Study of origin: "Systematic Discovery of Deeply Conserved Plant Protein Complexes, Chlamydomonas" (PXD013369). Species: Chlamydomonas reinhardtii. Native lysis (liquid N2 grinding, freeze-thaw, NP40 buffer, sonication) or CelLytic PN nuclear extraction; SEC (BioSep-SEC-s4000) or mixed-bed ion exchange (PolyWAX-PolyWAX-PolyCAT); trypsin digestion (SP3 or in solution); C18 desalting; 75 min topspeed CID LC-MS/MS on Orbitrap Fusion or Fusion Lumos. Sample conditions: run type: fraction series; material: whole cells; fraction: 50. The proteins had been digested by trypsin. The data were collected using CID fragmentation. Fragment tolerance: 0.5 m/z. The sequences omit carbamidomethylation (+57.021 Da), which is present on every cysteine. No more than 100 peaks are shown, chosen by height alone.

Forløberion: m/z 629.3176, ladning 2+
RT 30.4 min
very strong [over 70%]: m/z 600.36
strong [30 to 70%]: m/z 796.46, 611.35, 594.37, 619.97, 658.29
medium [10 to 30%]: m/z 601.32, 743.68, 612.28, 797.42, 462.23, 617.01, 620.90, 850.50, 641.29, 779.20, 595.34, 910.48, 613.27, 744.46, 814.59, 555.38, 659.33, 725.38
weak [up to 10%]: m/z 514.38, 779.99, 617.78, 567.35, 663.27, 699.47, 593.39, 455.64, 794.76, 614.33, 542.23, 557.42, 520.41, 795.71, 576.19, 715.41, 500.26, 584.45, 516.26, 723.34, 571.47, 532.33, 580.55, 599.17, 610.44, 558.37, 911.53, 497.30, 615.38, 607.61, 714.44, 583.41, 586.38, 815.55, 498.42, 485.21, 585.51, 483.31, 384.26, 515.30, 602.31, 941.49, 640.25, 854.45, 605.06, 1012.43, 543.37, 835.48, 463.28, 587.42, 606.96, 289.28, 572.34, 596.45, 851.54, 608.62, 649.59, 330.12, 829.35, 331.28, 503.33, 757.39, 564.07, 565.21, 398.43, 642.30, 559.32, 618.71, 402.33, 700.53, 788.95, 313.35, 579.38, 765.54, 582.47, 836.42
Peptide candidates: {"MSENPVPTINR": "almost certain, 99%"}
Modifications: none
Chemical formula: C52H88N16O18S
Monoisotopic mass: 1256.6183 Da
Mass error: +1.8 ppm
From protein: Uncharacterized protein (CHLRE_07g322950v5, A8I7C5)
Taxon: Chlamydomonas reinhardtii
Interpreted peaks: 402.33 = y3, 503.33 = y4, 600.36 = y5, 699.47 = y6, 796.46 = y7, 910.48 = y8, 462.23 = b4, 658.29 = b6, 384.26 = y3-H2O, 330.12 = b3-H2O, 542.23 = b5-NH3, 640.25 = b6-H2O, 641.29 = b6-NH3, 619.97 = precursor-H2O²⁺, 463.28 = b4 isotope, 601.32 = y5 isotope, 642.30 = b6-NH3 isotope, 659.33 = b6 isotope, 700.53 = y6 isotope, 797.42 = y7 isotope, 911.53 = y8 isotope